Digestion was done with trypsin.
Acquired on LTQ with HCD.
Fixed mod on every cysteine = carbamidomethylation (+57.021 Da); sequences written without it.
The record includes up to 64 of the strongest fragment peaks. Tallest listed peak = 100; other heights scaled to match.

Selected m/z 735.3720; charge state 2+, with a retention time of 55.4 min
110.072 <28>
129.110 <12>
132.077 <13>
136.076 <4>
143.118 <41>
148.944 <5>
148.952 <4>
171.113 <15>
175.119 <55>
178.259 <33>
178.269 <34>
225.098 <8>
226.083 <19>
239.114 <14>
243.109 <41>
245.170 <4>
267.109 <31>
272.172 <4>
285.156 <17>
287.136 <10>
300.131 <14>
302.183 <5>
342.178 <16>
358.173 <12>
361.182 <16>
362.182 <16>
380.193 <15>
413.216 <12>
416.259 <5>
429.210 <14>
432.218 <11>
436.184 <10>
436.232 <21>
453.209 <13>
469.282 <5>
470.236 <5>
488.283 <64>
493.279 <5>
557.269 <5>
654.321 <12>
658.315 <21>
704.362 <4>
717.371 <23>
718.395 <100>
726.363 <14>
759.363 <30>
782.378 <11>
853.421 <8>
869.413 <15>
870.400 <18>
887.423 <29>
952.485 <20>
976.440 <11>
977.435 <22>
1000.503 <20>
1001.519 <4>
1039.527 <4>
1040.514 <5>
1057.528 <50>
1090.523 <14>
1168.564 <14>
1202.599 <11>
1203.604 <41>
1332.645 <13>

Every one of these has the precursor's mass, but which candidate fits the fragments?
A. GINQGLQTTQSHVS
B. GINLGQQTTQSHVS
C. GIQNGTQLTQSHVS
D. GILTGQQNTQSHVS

The answer is A, GINQGLQTTQSHVS. The matched b and y ions number 12 for A, 8 for B, 9 for C and 5 for D.

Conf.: 85%
Other candidates: GINQGLQTTQSVHS 15%
Identified fragments for the first candidate: 342.18 y3, 429.21 y4, 557.27 y5, 658.32 y6, 759.36 y7, 887.42 y8, 1000.50 y9, 1057.53 y10, 171.11 b2, 285.16 b3, 413.22 b4, 470.24 b5, 869.41 y8-18, 870.40 y8-17, 1039.53 y10-18, 1168.56 y11-17, 453.21 b5-17, 143.12 a2, 726.36 precursor-18^2, 300.13 int. NQG, 110.07 immonium H